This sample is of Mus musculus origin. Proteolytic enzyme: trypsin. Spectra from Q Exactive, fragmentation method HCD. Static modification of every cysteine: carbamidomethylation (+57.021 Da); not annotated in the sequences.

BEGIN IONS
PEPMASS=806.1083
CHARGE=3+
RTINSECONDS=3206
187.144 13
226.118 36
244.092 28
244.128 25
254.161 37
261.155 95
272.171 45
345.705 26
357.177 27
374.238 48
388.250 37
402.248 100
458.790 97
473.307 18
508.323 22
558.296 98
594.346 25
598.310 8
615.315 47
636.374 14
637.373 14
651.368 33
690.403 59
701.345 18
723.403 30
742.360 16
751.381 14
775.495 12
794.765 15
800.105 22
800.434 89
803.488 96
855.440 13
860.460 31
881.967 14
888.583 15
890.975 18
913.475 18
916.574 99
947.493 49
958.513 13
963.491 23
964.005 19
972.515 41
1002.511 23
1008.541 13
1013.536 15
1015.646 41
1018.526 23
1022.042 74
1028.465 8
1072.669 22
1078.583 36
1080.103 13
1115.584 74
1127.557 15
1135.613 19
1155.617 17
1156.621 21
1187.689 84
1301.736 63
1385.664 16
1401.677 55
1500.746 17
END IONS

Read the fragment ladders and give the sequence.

The precursor at m/z 806.1083, charge 3+, has a neutral mass of 2415.303 Da.

y series | from C-terminus | start H2O + H+ (19.018):
y2 261.155: +242.137 = a gap consistent with E + L/I, or K + N
y3 374.238: +113.083 = L/I
y4 473.307: +99.069 = V
y5 636.374: +163.067 = Y
y6 723.403: +87.029 = S
y7 860.460: +137.057 = H
y8 947.493: +87.033 = S
y9 1018.526: +71.033 = A
y10 1115.584: +97.058 = P
y ion 1401.677: +286.093 = a gap (residues unknown)
y ion 1500.746: +99.069 = V
From the last y ion to the intact peptide (MH+): 915.56 = a gap (residues unknown)

b series | from N-terminus | start H+ (1.007):
b2 254.161: +253.154 = a gap consistent with P + R
b ion 690.403: +436.242 = a gap (residues unknown)
b ion 803.488: +113.085 = L/I
b ion 916.574: +113.086 = L/I
b ion 1015.646: +99.072 = V
b ion 1072.669: +57.023 = G
b ion 1187.689: +115.020 = D
b ion 1301.736: +114.047 = N

These steps get as far as [gap 253.154][gap 436.242]LLVGDNPASHSYVL[gap 242.137], leaving the gaps open. L = Leu or Ile.

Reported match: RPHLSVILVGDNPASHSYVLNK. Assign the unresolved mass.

253.154 Da is RP, whose residues add up to 253.154.
436.242 Da is HLSV, whose residues add up to 436.243.
242.137 Da is NK, whose residues add up to 242.138.
The peptide's calculated mass is 2415.302 Da.

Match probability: 0.99
Assigned peaks: y2-NH3 244.128, b2 254.161, y2 261.155, b6++ 345.705, y3 374.238, b7++ 402.248, b8++ 458.790, y4 473.307, b9++ 508.323, y10++ 558.296, b11++ 594.346, y11++ 615.315, y5 636.374, b12++ 651.368, b6 690.403, y13++ 701.345, y6 723.403, y14-NH3++ 742.360, a7 775.495, prec-H2O+++ 800.105, prec-NH3+++ 800.434, b7 803.488, y16-NH3++ 855.440, y7 860.460, b17-H2O++ 881.967, a8 888.583, b17++ 890.975, b8 916.574, y8 947.493, b18-H2O++ 963.491, b18++ 972.515, b9 1015.646, y9 1018.526, b19++ 1022.042, b10 1072.669, b20++ 1078.583, y10 1115.584, b21++ 1135.613, b11 1187.689, b12 1301.736, y13 1401.677, y14 1500.746